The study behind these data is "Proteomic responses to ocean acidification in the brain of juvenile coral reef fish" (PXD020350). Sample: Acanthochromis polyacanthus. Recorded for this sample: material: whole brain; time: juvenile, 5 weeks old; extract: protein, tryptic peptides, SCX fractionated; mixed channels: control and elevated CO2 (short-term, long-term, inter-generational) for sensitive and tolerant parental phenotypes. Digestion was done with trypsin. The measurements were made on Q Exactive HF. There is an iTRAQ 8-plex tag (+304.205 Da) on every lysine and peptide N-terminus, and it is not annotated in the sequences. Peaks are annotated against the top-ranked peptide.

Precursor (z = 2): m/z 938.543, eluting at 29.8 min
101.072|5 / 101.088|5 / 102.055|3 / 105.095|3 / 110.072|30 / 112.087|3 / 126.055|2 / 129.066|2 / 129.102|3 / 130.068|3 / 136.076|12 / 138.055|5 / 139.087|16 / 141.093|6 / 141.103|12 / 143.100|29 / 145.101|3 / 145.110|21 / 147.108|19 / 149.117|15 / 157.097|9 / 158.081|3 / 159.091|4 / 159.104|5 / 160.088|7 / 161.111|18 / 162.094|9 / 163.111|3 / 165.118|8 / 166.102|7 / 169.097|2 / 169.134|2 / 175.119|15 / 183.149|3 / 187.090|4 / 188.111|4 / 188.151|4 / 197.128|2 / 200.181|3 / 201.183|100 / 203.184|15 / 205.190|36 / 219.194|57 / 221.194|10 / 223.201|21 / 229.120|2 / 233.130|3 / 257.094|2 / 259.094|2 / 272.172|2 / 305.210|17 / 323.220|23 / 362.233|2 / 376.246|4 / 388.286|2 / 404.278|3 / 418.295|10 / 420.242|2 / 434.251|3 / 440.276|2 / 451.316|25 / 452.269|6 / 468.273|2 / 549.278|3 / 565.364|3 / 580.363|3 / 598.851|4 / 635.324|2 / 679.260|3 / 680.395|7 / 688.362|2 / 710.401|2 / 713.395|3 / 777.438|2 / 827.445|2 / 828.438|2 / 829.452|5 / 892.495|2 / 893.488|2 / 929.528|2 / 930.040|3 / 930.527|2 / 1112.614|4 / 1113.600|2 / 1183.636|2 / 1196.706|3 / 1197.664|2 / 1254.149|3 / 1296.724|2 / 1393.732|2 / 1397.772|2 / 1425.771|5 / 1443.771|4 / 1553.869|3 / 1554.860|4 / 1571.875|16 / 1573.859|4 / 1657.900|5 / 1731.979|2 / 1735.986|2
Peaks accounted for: 451.316: y1+ +K; 580.363: y2+ +E; 1196.706: y7+; 598.851: y7++; 565.364: b2+ +FL; 680.395: b3+ +D; 1112.614: b6+ +RFE; 1183.636: b7+ +A; 1296.724: b8+ +L; 1425.771: b9+ +E; 713.395: b9++; 1397.772: a9+; 929.528: p-H2O++; 930.040: p-NH3++; 102.055: Imm-E; 112.087: Imm-R-NH3
Call: FLDRFEALEK
Assignment confidence: 90%
Close rivals: none found
Molecular formula: C73[13C]14H138N20[15N]2O23
Monoisotopic mass: 1875.0716 Da
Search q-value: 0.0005
Organism: Acanthochromis polyacanthus
Residues whose order the peaks leave open: F1-L2, R4-E6